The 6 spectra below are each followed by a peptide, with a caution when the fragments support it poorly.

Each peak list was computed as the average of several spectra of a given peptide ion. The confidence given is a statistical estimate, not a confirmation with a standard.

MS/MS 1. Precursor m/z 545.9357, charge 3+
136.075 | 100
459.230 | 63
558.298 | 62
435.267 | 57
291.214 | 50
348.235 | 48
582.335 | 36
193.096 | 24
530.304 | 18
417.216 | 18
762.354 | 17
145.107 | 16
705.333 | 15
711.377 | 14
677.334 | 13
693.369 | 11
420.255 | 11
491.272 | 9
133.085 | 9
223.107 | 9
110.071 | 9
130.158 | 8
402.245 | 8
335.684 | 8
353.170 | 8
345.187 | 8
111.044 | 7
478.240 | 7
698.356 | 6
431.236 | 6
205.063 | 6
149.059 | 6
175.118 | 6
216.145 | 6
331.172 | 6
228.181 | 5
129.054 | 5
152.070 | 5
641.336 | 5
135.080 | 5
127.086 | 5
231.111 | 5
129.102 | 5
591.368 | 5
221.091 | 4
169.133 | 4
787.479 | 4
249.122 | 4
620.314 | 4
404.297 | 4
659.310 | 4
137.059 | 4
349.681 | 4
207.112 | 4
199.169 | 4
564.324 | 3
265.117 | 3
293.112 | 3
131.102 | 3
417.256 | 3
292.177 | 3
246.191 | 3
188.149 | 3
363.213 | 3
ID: [iTRAQ4plex]-AENVM[Oxidation]GYEFSGK[iTRAQ4plex]
Estimated probability: 99%
Could also be: none close
Molecular formula: C66[13C]6H110N16[15N]2O23S
Order not shown by the fragments: none
Peak identities:
m/z 291.214: y1
m/z 348.235: y2
m/z 435.267: y3
m/z 582.335: y4
m/z 711.377: y5
m/z 216.145: b1
m/z 345.187: b2
m/z 459.230: b3
m/z 558.298: b4
m/z 705.333: b5
m/z 762.354: b6
m/z 417.256: y3-H2O
m/z 564.324: y4-H2O
m/z 693.369: y5-H2O
m/z 641.336: b5-CH4SO
m/z 698.356: b6-CH4SO
m/z 188.149: a1
m/z 431.236: a3
m/z 530.304: a4
m/z 677.334: a5
m/z 193.096: GY-CO internal
m/z 205.063: M[Oxidation]G internal
m/z 221.091: GY internal
m/z 265.117: YE-CO internal
m/z 293.112: YE internal
m/z 136.075: imm. Y
m/z 145.107: tag ion

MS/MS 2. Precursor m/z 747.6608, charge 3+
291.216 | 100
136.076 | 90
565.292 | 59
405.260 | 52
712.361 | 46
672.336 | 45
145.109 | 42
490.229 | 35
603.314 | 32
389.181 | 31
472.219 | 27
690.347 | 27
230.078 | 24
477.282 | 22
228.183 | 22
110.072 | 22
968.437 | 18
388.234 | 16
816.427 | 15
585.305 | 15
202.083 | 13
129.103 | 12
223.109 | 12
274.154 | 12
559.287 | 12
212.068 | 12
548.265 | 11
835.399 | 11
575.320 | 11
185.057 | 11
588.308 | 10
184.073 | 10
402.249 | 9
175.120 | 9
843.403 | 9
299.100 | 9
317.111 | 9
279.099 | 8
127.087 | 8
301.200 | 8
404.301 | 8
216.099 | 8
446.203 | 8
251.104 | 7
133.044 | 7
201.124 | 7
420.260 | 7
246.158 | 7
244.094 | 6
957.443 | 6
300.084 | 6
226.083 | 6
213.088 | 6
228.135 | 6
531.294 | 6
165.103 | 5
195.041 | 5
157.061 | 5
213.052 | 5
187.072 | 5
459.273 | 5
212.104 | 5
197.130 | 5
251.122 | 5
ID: [iTRAQ4plex]-EDTLSYDNSDNMFC[Carbamidomethyl]NK[iTRAQ4plex]
Estimated probability: 99%
Could also be: none close
Molecular formula: C87[13C]6H141N23[15N]2O35S2
Order not shown by the fragments: Y6-D7, N8-D10
Peak identities:
m/z 291.216: y1
m/z 405.260: y2
m/z 565.292: y3
m/z 712.361: y4
m/z 843.403: y5
m/z 957.443: y6
m/z 274.154: b1
m/z 389.181: b2
m/z 490.229: b3
m/z 603.314: b4
m/z 690.347: b5
m/z 968.437: b7
m/z 388.234: y2-NH3
m/z 548.265: y3-NH3
m/z 472.219: b3-H2O
m/z 585.305: b4-H2O
m/z 672.336: b5-H2O
m/z 835.399: b6-H2O
m/z 246.158: a1
m/z 575.320: a4
m/z 184.073: NS-H2O internal
m/z 201.124: LS internal
m/z 202.083: NS internal
m/z 223.109: SY-CO internal
m/z 230.078: DN internal
m/z 251.104: SY internal
m/z 279.099: YD internal
m/z 299.100: DNS-H2O internal
m/z 317.111: DNS internal
m/z 133.044: imm. C(cam)
m/z 136.076: imm. Y
m/z 145.109: tag ion

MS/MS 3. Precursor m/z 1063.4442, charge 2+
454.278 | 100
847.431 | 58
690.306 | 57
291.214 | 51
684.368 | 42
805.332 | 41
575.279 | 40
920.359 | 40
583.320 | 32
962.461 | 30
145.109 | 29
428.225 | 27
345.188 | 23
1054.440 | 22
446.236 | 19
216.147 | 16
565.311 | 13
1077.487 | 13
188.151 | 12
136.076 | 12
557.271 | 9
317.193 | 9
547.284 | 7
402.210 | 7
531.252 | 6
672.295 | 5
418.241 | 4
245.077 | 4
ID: [iTRAQ4plex]-AETEDDDEDDYTEYK[iTRAQ4plex]
Estimated probability: 99%
Could also be: none close
Molecular formula: C83[13C]6H128N18[15N]2O40
Order not shown by the fragments: none
Peak identities:
m/z 291.214: y1
m/z 454.278: y2
m/z 583.320: y3
m/z 684.368: y4
m/z 847.431: y5
m/z 962.461: y6
m/z 1077.487: y7
m/z 216.147: b1
m/z 345.188: b2
m/z 446.236: b3
m/z 575.279: b4
m/z 690.306: b5
m/z 805.332: b6
m/z 920.359: b7
m/z 565.311: y3-H2O
m/z 428.225: b3-H2O
m/z 557.271: b4-H2O
m/z 672.295: b5-H2O
m/z 188.151: a1
m/z 317.193: a2
m/z 418.241: a3
m/z 547.284: a4
m/z 1054.440: precursor-H2O 2+
m/z 245.077: ED internal
m/z 136.076: imm. Y
m/z 145.109: tag ion

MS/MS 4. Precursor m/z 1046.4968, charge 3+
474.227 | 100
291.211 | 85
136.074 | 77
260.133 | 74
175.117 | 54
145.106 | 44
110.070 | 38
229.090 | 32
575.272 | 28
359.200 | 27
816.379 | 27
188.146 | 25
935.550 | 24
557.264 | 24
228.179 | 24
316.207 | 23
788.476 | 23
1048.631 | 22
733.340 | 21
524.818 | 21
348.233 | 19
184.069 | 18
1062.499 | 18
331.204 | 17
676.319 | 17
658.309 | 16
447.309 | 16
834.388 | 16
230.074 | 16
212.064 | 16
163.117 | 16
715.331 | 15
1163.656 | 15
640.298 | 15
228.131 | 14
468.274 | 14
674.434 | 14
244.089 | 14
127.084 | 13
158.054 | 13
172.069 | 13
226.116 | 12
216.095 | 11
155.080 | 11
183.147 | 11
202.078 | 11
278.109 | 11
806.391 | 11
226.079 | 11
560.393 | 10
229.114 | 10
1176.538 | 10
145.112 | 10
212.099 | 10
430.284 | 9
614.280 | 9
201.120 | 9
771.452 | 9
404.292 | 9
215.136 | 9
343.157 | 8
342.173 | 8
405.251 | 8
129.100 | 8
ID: [iTRAQ4plex]-DVDTTGTLDNYGM[Oxidation]GNEMDIFNNLK[iTRAQ4plex]R
Estimated probability: 55%
Could also be: [iTRAQ4plex]-DVDTTGTLDNYGMGNEM[Oxidation]DIFNNLK[iTRAQ4plex]R - 45%
Peak identities (first sequence):
m/z 175.117: y1
m/z 447.309: y2
m/z 560.393: y3
m/z 674.434: y4
m/z 788.476: y5
m/z 935.550: y6
m/z 468.274: y6 2+
m/z 1048.631: y7
m/z 524.818: y7 2+
m/z 1163.656: y8
m/z 260.133: b1
m/z 359.200: b2
m/z 474.227: b3
m/z 575.272: b4
m/z 676.319: b5
m/z 733.340: b6
m/z 834.388: b7
m/z 1062.499: b9
m/z 1176.538: b10
m/z 430.284: y2-NH3
m/z 771.452: y5-NH3
m/z 557.264: b4-H2O
m/z 658.309: b5-H2O
m/z 715.331: b6-H2O
m/z 816.379: b7-H2O
m/z 331.204: a2
m/z 806.391: a7
m/z 172.069: GN internal
m/z 201.120: LD-CO internal
m/z 202.078: DN-CO internal
m/z 215.136: TL internal
m/z 216.095: NE-CO internal
m/z 226.079: NE-H2O internal
m/z 228.131: NL internal
m/z 229.090: NN internal
m/z 229.114: LD internal
m/z 230.074: DN internal
m/z 244.089: NE internal
m/z 278.109: NY internal
m/z 342.173: NNL internal
m/z 343.157: LDN internal
m/z 136.074: imm. Y
m/z 145.106: tag ion

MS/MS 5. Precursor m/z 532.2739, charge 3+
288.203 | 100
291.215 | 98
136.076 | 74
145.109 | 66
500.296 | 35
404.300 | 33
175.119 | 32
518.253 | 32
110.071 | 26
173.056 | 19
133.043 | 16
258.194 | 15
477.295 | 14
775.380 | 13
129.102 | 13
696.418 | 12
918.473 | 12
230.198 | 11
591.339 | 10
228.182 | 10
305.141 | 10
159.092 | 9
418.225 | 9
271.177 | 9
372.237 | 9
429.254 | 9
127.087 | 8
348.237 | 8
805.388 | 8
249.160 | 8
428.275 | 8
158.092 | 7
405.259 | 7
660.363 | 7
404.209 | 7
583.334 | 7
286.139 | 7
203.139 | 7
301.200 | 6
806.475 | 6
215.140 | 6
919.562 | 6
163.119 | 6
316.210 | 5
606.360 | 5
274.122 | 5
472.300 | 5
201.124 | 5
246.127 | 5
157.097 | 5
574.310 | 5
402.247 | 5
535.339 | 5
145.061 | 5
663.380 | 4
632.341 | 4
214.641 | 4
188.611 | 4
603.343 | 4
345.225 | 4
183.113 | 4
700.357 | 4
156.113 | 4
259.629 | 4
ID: [iTRAQ4plex]-C[Carbamidomethyl]VNLC[Carbamidomethyl]NVNWK[iTRAQ4plex]
Estimated probability: 99%
Could also be: none close
Molecular formula: C63[13C]6H111N19[15N]2O18S2
Order not shown by the fragments: L4-V7
Peak identities:
m/z 291.215: y1
m/z 477.295: y2
m/z 591.339: y3
m/z 305.141: b1
m/z 404.209: b2
m/z 518.253: b3
m/z 574.310: y3-NH3
m/z 133.043: imm. C(cam)
m/z 159.092: imm. W
m/z 145.109: tag ion

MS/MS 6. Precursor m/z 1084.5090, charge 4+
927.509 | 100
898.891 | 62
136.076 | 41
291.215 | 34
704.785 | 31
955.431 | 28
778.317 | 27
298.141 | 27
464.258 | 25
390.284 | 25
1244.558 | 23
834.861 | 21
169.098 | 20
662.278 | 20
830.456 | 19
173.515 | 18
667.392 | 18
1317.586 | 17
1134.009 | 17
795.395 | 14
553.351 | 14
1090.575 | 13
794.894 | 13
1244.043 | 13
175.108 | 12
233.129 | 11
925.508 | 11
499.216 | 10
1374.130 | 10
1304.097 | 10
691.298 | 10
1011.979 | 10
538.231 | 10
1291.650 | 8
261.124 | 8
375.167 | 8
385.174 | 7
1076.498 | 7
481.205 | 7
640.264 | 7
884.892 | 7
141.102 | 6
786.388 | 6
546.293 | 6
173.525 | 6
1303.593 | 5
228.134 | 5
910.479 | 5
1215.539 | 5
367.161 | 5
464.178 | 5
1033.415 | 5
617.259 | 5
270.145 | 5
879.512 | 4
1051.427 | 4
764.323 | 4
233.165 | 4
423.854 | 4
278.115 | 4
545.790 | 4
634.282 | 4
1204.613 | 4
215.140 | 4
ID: [iTRAQ4plex]-DRC[Carbamidomethyl]DEGSSPMEFLQIIEDYGFLPAESNYPYNYVK[iTRAQ4plex]
Estimated probability: 99%
Could also be: none close
Molecular formula: C189[13C]6H284N44[15N]2O62S2
Order not shown by the fragments: D1-D4, E5-S8, P9-M10, P23-E25
Peak identities:
m/z 291.215: y1
m/z 390.284: y2
m/z 553.351: y3
m/z 667.392: y4
m/z 830.456: y5
m/z 927.509: y6
m/z 464.258: y6 2+
m/z 1090.575: y7
m/z 545.790: y7 2+
m/z 1204.613: y8
m/z 1291.650: y9
m/z 794.894: y12 2+
m/z 691.298: b4
m/z 1051.427: b8
m/z 640.264: b10 2+
m/z 704.785: b11 2+
m/z 778.317: b12 2+
m/z 834.861: b13 2+
m/z 898.891: b14 2+
m/z 955.431: b15 2+
m/z 1011.979: b16 2+
m/z 1076.498: b17 2+
m/z 1134.009: b18 2+
m/z 1215.539: b19 2+
m/z 1244.043: b20 2+
m/z 1317.586: b21 2+
m/z 1374.130: b22 2+
m/z 910.479: y6-NH3
m/z 786.388: y12-NH3 2+
m/z 1033.415: b8-H2O
m/z 141.102: PA-CO internal
m/z 169.098: PA internal
m/z 233.129: YP-CO internal
m/z 261.124: YP internal
m/z 278.115: NY internal
m/z 298.141: PAE internal
m/z 375.167: NYP internal
m/z 385.174: PAES internal
m/z 499.216: PAESN internal
m/z 538.231: NYPY internal
m/z 662.278: PAESNY internal
m/z 136.076: imm. Y
m/z 795.395: y12 2+ 13C
m/z 1244.558: b20 2+ 13C

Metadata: Taxonomy: Plasmodium falciparum. The fragments were produced by HCD.